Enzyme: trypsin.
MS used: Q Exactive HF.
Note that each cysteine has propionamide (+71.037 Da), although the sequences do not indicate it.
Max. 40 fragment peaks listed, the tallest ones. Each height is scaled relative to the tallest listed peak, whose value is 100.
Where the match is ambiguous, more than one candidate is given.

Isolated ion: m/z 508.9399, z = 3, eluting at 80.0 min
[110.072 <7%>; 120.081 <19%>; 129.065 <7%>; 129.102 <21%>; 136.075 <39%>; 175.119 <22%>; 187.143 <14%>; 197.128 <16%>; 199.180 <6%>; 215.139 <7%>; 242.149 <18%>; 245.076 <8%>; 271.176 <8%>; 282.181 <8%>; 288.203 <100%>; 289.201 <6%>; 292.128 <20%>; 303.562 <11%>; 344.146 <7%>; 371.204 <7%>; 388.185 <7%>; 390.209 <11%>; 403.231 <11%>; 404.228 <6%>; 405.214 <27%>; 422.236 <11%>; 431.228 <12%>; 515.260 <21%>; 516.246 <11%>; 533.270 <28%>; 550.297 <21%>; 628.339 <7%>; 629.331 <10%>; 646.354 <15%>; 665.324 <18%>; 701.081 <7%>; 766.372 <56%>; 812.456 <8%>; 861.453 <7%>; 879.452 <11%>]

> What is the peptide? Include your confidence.
QLYQILTDFDIR
Confidence in the match: 0.99

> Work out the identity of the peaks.
mz,ion
288.203,y2
766.372,y6
136.075,imm. Y
533.270,b4
405.214,b3
175.119,y1
515.260,b4-H2O
550.297,y4
292.128,int. YQ
120.081,imm. F
242.149,b2
665.324,y5
197.128,int. LT-H2O
646.354,b5
187.143,int. LT-CO
431.228,y7-H2O²⁺
879.452,y7
403.231,y3
516.246,b4-NH3
629.331,b5-NH3
271.176,y2-NH3
628.339,b5-H2O
215.139,int. LT
388.185,b3-NH3

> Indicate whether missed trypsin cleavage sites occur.
No, none.

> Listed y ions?
y1, y2, y3, y4, y5, y6 and y7.

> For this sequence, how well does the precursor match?
-0.3 ppm, based on a calculated m/z of 508.9401.